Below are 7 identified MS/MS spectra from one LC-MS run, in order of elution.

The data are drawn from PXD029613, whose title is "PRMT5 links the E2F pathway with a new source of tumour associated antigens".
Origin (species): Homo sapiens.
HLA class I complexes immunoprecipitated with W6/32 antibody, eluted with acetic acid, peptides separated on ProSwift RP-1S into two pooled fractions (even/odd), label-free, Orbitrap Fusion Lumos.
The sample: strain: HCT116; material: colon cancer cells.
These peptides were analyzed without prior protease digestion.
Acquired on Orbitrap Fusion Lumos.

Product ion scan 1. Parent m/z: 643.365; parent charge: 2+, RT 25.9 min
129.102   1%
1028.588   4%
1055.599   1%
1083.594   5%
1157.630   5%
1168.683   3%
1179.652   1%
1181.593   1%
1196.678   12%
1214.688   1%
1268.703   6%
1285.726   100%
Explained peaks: y9+ = 1028.59, y10+ +E = 1157.63, b9+ = 1083.59, b10+ +I = 1196.68, b10-NH3+ = 1179.65, a9+ = 1055.60, a10+ = 1168.68, p+ = 1285.73
Match: KEQENRKGLIA, good

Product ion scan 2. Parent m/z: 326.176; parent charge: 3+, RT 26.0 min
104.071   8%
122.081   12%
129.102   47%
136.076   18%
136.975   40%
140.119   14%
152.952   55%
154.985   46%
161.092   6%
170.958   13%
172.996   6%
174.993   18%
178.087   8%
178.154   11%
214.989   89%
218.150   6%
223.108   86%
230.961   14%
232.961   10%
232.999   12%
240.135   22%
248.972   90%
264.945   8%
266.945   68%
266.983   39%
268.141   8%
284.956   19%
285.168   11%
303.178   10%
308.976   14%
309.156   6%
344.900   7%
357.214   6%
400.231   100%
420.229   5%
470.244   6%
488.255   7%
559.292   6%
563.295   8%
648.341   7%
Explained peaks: y2+ +AA = 161.09, y4+ +KM = 420.23, y6+ +VE = 648.34
Match: AEKVEKMAA, good

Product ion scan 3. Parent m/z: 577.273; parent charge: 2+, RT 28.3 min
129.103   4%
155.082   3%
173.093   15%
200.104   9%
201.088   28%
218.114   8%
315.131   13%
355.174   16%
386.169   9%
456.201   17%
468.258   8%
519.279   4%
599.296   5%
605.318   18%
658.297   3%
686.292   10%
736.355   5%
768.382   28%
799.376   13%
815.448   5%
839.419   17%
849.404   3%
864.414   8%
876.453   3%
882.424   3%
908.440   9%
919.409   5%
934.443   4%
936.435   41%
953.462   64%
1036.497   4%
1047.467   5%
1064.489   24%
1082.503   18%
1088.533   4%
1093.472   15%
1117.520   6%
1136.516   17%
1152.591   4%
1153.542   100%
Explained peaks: y2+ +QA = 218.11, y3+ +H = 355.17, y4+ +I = 468.26, y5+ +H = 605.32, y6+ +Y = 768.38, y7+ +A = 839.42, y8+ +N = 953.46, y9+ +E = 1082.50, b2+ +AE = 201.09, b3+ +N = 315.13, b4+ +A = 386.17, b6+ +YH = 686.29, b7+ +I = 799.38, b8+ +H = 936.44, b9+ +Q = 1064.49, y2-H2O+ = 200.10, b8-NH3+ = 919.41, b9-NH3+ = 1047.47, a2+ = 173.09, a6+ = 658.30, a8+ = 908.44, a9+ = 1036.50, p+ = 1153.54
Match: AENAYHIHQA, firm

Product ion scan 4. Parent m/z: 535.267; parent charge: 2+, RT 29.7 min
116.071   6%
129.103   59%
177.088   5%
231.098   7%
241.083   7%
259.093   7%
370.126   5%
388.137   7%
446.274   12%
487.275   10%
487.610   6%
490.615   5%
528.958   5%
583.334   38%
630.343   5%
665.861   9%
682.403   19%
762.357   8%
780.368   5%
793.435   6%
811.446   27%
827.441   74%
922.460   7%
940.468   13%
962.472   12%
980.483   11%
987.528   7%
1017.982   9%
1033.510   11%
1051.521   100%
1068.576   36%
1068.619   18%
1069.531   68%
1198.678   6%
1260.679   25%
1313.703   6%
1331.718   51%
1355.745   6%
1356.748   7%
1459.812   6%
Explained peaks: y2+ +SA = 177.09, y4+ +RL = 446.27, y5+ +H = 583.33, y6+ +V = 682.40, y7+ +E = 811.45, b2+ +EE = 259.09, b3+ +E = 388.14, b6+ +VHR = 780.37, b8+ +LS = 980.48, y7-H2O+ = 793.44, b2-H2O+ = 241.08, b3-H2O+ = 370.13, b6-H2O+ = 762.36, b8-H2O+ = 962.47, a2+ = 231.10, p+ = 1069.53
Match: EEEVHRLSA, firm

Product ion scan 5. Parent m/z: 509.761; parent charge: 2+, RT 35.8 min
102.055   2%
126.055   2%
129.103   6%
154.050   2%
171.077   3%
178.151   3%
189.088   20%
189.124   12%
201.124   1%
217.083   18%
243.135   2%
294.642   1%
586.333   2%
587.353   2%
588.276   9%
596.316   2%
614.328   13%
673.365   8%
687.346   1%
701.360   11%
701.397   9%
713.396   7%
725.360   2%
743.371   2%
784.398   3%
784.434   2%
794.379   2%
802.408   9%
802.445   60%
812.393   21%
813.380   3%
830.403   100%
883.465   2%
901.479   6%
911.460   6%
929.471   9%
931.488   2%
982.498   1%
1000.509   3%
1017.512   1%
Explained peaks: y2+ +VA = 189.12, y5+ +RIE = 587.35, y6+ +N = 701.40, y7+ +T = 802.45, y8+ +E = 931.49, b2+ +SE = 217.08, b5+ +TNR = 588.28, b5++ = 294.64, b6+ +I = 701.36, b7+ +E = 830.40, b8+ +V = 929.47, y7-H2O+ = 784.43, b7-H2O+ = 812.39, b7-NH3+ = 813.38, b8-H2O+ = 911.46, a2+ = 189.09, a6+ = 673.37, a7+ = 802.41, a8+ = 901.48, int(IE) = 243.14, immonium E = 102.06
Match: SETNRIEVA, firm

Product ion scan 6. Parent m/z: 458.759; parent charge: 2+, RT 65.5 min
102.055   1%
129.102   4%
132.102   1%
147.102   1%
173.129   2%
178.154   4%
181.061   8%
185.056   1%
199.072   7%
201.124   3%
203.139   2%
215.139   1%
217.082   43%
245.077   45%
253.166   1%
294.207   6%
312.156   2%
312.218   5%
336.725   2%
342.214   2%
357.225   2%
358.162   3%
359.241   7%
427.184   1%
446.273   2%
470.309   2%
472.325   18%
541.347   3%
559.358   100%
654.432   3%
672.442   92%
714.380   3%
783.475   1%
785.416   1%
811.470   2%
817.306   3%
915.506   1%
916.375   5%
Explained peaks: y1+ +L = 132.10, y2+ +A = 203.14, y3+ +R = 359.24, y4+ +L = 472.33, y5+ +S = 559.36, y6+ +L = 672.44, y6++ = 336.73, b2+ +DE = 245.08, b3+ +L = 358.16, b6+ +SLR = 714.38, b7+ +A = 785.42, y3-NH3+ = 342.21, y5-H2O+ = 541.35, y6-H2O+ = 654.43, y7-H2O+ = 783.48, b4-H2O+ = 427.18, a2+ = 217.08, int(LS-CO) = 173.13, int(LS) = 201.12, int(SLR) = 357.23, int(LSLR) = 470.31, immonium E = 102.06
Match: DELSLRAL, firm

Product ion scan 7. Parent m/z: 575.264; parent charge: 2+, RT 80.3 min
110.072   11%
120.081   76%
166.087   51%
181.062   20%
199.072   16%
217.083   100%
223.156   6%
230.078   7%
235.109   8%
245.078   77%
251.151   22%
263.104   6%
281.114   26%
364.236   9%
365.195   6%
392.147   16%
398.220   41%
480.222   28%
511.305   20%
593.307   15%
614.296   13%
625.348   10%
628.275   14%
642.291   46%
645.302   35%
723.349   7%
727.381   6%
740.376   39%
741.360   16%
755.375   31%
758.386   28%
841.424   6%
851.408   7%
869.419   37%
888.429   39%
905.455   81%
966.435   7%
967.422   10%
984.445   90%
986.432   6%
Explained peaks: y1+ +F = 166.09, y2+ +D = 281.11, y5+ +HIN = 645.30, y6+ +L = 758.39, y7+ +F = 905.46, b2+ +DE = 245.08, b3+ +F = 392.15, b5+ +LH = 642.29, b6+ +I = 755.38, b7+ +N = 869.42, b8+ +D = 984.45, y2-H2O+ = 263.10, y5-NH3+ = 628.28, y6-H2O+ = 740.38, y6-NH3+ = 741.36, y7-NH3+ = 888.43, b7-H2O+ = 851.41, b8-H2O+ = 966.44, b8-NH3+ = 967.42, a2+ = 217.08, a5+ = 614.30, a6+ = 727.38, a7+ = 841.42, int(LH-CO) = 223.16, int(ND) = 230.08, int(LH) = 251.15, int(LHI) = 364.24, int(HIN) = 365.20, int(FLH) = 398.22, int(HIND) = 480.22, int(FLHI) = 511.31, immonium H = 110.07, immonium F = 120.08
Match: DEFLHINDF, firm